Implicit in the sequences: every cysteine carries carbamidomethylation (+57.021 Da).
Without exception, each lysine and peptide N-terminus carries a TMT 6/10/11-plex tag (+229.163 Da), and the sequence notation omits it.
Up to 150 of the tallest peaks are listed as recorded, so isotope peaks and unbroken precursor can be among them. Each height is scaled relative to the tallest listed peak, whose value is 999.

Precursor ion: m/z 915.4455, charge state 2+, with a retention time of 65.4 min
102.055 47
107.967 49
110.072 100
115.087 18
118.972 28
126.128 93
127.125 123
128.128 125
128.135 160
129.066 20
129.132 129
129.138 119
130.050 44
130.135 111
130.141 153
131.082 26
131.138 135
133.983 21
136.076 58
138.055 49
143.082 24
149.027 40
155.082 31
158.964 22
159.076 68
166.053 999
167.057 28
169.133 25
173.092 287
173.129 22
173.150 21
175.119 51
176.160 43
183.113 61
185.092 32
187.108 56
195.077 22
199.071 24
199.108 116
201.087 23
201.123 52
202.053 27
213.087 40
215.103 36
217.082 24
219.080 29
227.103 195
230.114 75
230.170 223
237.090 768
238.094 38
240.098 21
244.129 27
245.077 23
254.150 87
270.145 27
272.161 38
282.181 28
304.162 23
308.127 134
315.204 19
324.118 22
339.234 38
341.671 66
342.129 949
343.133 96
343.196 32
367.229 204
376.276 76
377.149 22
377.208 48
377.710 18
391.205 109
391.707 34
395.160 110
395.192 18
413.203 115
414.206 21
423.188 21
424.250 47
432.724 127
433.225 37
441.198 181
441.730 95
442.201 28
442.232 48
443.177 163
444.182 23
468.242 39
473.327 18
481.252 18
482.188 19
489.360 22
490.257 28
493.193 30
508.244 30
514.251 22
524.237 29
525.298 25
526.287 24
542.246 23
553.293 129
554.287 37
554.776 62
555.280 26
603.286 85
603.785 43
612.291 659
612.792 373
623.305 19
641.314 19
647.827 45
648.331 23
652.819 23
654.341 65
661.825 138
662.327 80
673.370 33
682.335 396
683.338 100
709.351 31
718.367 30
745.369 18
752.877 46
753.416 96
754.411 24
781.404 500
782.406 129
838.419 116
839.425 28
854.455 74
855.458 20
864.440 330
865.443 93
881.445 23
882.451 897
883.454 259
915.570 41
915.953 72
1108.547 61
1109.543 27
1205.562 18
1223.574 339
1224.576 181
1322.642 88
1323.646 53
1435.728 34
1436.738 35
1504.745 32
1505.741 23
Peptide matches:
1. HGEEVTPEDVLSAAM[Oxidation] - 0.99
Theoretical neutral mass: 1828.8716 Da
Precursor mass error: +2.7 ppm
Intensity explained: 83%
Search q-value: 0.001
Peptide ends: one end was not made by the enzyme
Assignments: 166.053 = y1 | 237.090 = y2 | 308.127 = y3 | 395.160 = y4 | 508.244 = y5 | 367.229 = b1 | 424.250 = b2 | 553.293 = b3 | 682.335 = b4 | 781.404 = b5 | 882.451 = b6 | 490.257 = b7^2 | 1108.547 = b8 | 554.776 = b8^2 | 1223.574 = b9 | 612.291 = b9^2 | 1322.642 = b10 | 661.825 = b10^2 | 1435.728 = b11 | 718.367 = b11^2 | 173.092 = y2-CH4SO | 219.080 = y2-H2O | 244.129 = y3-CH4SO | 377.149 = y4-H2O | 864.440 = b6-H2O | 481.252 = b7-H2O^2 | 1205.562 = b9-H2O | 603.286 = b9-H2O^2 | 652.819 = b10-H2O^2 | 1504.745 = b12-H2O | 752.877 = b12-H2O^2 | 339.234 = a1 | 525.298 = a3 | 654.341 = a4 | 854.455 = a6 | 115.087 = internal AA-CO | 131.082 = internal SA-CO | 143.082 = internal AA | 159.076 = internal SA | 173.129 = internal VT-CO | 183.113 = internal VT-H2O | 187.108 = internal DV-CO | 199.108 = internal TP | 201.123 = internal VT | 215.103 = internal DV | 217.082 = internal ED-CO | 227.103 = internal PE | 230.114 = internal SAA | 245.077 = internal ED | 254.150 = internal LSA-H2O | 272.161 = internal LSA | 324.118 = internal PED-H2O | 342.129 = internal PED | 343.196 = internal LSAA | 441.198 = internal PEDV | 443.177 = internal TPED | 641.314 = internal PEDVLS | 102.055 = immonium E | 110.072 = immonium H | 230.170 = tag ion | 126.128 = reporter | 127.125 = reporter | 128.128 = reporter | 128.135 = reporter | 129.132 = reporter | 129.138 = reporter | 130.135 = reporter | 130.141 = reporter | 131.138 = reporter | 167.057 = y1 13C | 238.094 = y2 13C | 343.133 = internal PED 13C | 442.201 = internal PEDV 13C | 444.182 = internal TPED 13C | 555.280 = b8^2 13C | 603.785 = b9-H2O^2 13C | 612.792 = b9^2 13C | 662.327 = b10^2 13C | 683.338 = b4 13C | 782.406 = b5 13C | 855.458 = a6 13C | 865.443 = b6-H2O 13C | 883.454 = b6 13C | 1109.543 = b8 13C | 1224.576 = b9 13C | 1323.646 = b10 13C | 1436.738 = b11 13C | 1505.741 = b12-H2O 13C

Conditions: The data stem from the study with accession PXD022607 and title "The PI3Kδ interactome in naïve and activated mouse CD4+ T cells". Sample source (organism): Mus musculus. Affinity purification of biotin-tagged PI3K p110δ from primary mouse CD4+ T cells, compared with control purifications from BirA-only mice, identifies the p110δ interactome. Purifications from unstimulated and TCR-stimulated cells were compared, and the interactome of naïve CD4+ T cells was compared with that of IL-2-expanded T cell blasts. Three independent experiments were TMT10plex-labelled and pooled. Recorded for this sample: material: CD4+ T cell blasts; extract: streptavidin affinity purification; mixed: p110δ-AviTag vs control pull-down, unstimulated vs TCR-stimulated. Enzyme: trypsin. Tandem mass spectra were obtained on Q Exactive Plus by means of HCD fragmentation.